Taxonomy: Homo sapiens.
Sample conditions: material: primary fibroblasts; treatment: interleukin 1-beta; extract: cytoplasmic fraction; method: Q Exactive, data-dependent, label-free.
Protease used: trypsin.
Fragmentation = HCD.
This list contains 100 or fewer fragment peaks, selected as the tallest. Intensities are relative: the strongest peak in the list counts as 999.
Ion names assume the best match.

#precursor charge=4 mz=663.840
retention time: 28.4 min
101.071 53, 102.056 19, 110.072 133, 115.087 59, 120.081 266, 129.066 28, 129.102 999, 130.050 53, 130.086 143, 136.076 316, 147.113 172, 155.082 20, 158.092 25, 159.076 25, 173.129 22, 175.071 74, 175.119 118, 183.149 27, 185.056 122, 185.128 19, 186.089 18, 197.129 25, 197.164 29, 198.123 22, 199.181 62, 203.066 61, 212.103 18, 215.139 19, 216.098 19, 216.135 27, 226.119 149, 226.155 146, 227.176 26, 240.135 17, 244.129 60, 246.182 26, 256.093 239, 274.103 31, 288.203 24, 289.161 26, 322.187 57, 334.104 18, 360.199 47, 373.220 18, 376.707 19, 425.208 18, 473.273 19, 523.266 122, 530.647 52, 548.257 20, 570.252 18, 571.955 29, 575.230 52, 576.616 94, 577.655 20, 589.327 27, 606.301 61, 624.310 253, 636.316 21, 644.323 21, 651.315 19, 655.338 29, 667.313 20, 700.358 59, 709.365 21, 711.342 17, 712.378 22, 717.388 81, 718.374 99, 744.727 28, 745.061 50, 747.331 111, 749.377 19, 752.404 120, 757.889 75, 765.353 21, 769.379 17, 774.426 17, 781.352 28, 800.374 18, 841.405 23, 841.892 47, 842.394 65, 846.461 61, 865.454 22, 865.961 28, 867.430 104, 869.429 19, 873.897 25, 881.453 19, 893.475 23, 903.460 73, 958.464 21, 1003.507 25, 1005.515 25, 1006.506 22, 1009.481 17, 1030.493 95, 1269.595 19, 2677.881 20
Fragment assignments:
m/z 147.113: y1+ +K
m/z 246.182: y2+ +V
m/z 589.327: y5+ +NQT
m/z 718.374: y6+ +E
m/z 846.461: y7+ +K
m/z 473.273: y8++ +V
m/z 709.365: y12++
m/z 757.889: y13++ +P
m/z 865.454: y15++ +SK
m/z 1003.507: y17++ +FE
m/z 203.066: b2+ +DS
m/z 274.103: b3+ +A
m/z 1009.481: b9+
m/z 129.102: y1-H2O+
m/z 130.086: y1-NH3+
m/z 700.358: y6-H2O+
m/z 749.377: y13-NH3++
m/z 185.056: b2-H2O+
m/z 256.093: b3-H2O+
m/z 958.464: b17-H2O++
m/z 175.071: a2+
m/z 373.220: internal FPK
m/z 570.252: internal PQSQE
m/z 717.388: internal PKFESK
m/z 101.071: Q immonium
m/z 102.056: E immonium
m/z 120.081: F immonium
m/z 865.961: y15++ isotope
Peptide candidates: {"DSAFPKFESKPQSQEVKENQTVK isolated at M+1": 0.90}
Mods: none | Theoretical neutral mass: 2650.3239 Da | Cleavages seen: 13 of 22 | Protein: Myosin light chain kinase, smooth muscle (MYLK, Q15746) | Residues: 410-432 | Precursor neutral mass: 2651.331 Da (M+1 peak)